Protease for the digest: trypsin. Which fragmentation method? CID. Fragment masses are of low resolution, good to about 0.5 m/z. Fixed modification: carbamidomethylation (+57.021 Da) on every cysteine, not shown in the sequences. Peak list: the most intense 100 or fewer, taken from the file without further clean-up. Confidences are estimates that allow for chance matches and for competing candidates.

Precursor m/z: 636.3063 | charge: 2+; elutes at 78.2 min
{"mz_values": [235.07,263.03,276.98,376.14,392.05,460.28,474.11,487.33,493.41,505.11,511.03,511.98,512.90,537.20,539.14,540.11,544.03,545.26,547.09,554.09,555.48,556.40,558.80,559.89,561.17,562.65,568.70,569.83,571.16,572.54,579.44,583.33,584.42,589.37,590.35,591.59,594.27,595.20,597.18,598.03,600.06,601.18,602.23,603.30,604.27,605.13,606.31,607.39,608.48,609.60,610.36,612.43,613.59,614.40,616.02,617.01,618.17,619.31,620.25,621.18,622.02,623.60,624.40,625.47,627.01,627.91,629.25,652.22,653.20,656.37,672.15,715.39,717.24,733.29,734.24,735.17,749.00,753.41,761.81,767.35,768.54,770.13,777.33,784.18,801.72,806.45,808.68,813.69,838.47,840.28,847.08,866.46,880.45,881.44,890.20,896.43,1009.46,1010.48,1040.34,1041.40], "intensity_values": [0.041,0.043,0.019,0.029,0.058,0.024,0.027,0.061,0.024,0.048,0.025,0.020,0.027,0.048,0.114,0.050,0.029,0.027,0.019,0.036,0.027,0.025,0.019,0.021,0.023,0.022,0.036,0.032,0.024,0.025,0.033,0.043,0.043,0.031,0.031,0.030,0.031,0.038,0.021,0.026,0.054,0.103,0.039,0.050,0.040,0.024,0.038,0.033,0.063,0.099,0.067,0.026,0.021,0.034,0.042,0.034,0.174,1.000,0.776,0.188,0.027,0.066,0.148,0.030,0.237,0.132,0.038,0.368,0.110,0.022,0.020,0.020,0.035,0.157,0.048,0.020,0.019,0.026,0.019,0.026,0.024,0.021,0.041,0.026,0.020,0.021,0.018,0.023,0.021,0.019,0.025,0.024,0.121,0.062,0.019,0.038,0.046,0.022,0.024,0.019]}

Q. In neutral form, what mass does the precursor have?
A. The calculation (m/z − 1.00728) × 2 returns 1270.598 Da.

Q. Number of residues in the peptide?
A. 11 amino acid residues.

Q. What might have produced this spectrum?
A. DFEFLPFGSGR
Confidence: 0.99

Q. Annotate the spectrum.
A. a2 = 235.07, b2 = 263.03, y4 = 376.14, b3 = 392.05, b4 = 539.14, b4 isotope = 540.11, y6 = 620.25, y6 isotope = 621.18, parent-H2O(2+) = 627.01, b5 = 652.22, b5 isotope = 653.20, y7 = 733.29, y7 isotope = 734.24, y8 = 880.45, y8 isotope = 881.44, b7 = 896.43, y9 = 1009.46, y9 isotope = 1010.48, b9 = 1040.34, b9 isotope = 1041.40

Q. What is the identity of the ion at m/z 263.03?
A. The peak at m/z 263.03 belongs to b2, i.e. the first 2 residues (DF), charge 1+.

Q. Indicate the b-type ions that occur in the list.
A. b2, b3, b4, b5, b7 and b9.

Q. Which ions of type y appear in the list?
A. y4, y6, y7, y8 and y9.